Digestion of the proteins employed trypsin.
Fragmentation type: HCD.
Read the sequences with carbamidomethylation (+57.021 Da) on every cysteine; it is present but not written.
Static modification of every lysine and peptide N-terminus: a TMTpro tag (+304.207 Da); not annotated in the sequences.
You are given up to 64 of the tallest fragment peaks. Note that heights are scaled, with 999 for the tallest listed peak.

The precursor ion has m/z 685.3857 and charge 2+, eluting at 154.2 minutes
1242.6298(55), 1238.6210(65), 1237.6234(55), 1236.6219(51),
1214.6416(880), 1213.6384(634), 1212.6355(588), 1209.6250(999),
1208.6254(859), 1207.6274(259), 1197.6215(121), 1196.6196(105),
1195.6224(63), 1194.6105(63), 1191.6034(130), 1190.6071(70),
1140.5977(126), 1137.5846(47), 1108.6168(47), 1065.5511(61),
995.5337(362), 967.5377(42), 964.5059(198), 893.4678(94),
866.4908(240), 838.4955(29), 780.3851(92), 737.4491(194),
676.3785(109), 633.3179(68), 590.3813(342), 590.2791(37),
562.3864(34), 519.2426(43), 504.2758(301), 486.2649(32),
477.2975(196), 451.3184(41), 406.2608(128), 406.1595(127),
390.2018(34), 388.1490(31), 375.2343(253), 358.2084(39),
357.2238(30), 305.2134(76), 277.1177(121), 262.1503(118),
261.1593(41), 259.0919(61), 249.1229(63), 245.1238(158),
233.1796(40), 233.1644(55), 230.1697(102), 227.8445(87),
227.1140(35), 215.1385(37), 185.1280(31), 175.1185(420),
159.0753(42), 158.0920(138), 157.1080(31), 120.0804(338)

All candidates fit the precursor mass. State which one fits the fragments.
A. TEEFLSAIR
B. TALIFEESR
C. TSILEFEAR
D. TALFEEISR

D - TALFEEISR. Matches among the b and y ions: 3 for A, 9 for B, 3 for C and 15 for D.

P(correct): 99%
Fragment annotation: {"y1": 175.1185, "y2": 262.1503, "y3": 375.2343, "y4": 504.2758, "y5": 633.3179, "y6": 780.3851, "y7": 893.4678, "y8": 964.5059, "b1": 406.2608, "b2": 477.2975, "b3": 590.3813, "b4": 737.4491, "b5": 866.4908, "b6": 995.5337, "b7": 1108.6168, "y1-H2O": 157.1080, "y1-NH3": 158.0920, "y2-NH3": 245.1238, "y3-H2O": 357.2238, "y3-NH3": 358.2084, "y4-H2O": 486.2649, "a3": 562.3864, "a5": 838.4955, "a6": 967.5377, "prec-H2O^2+": 676.3785, "internal FEE-H2O": 388.1490, "internal LFE": 390.2018, "internal FEE": 406.1595, "internal LFEE": 519.2426, "F immonium": 120.0804, "whole tag": 305.2134}